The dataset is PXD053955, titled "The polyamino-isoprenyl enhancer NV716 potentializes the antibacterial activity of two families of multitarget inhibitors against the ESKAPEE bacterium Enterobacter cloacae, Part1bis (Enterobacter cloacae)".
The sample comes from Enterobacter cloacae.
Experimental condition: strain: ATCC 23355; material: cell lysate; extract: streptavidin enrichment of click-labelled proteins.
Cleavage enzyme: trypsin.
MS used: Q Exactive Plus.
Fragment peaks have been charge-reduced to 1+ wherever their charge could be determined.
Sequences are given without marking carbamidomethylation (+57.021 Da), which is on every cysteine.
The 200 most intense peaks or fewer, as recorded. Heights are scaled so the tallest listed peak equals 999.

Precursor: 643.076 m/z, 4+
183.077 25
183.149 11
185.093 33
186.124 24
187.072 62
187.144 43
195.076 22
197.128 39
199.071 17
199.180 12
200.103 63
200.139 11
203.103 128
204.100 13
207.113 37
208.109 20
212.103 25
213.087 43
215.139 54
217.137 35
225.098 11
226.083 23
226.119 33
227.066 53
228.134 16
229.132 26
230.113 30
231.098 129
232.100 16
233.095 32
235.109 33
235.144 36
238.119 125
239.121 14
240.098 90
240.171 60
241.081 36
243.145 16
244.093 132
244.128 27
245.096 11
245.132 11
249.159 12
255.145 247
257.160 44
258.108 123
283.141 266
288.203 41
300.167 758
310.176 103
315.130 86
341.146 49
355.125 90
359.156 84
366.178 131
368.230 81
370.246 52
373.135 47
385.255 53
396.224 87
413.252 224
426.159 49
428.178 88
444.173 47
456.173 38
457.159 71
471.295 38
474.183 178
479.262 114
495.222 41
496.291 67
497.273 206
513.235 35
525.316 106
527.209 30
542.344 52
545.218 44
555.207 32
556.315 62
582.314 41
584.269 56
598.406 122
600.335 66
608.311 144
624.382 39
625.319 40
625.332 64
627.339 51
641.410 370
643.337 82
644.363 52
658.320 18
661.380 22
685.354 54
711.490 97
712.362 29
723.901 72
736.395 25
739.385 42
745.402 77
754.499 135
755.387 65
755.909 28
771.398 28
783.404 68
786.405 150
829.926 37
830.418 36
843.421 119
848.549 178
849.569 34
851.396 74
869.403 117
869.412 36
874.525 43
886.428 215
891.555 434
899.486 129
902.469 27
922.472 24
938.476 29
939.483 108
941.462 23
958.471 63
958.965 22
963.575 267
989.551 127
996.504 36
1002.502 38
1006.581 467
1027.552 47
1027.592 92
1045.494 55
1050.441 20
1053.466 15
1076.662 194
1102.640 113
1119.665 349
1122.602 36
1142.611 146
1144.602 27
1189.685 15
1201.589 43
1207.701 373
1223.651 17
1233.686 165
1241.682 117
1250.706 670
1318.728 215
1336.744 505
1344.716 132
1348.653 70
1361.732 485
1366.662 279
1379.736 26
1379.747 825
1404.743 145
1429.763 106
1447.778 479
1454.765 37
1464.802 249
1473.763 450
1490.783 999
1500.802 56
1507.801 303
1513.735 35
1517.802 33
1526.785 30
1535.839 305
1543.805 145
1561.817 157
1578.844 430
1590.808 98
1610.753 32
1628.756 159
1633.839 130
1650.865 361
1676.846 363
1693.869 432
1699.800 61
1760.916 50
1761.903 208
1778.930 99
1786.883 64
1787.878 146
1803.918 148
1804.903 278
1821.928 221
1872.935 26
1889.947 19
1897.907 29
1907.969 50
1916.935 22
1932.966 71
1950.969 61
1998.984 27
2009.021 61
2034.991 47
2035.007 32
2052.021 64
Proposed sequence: unassigned
Observed mass: 2568.275 Da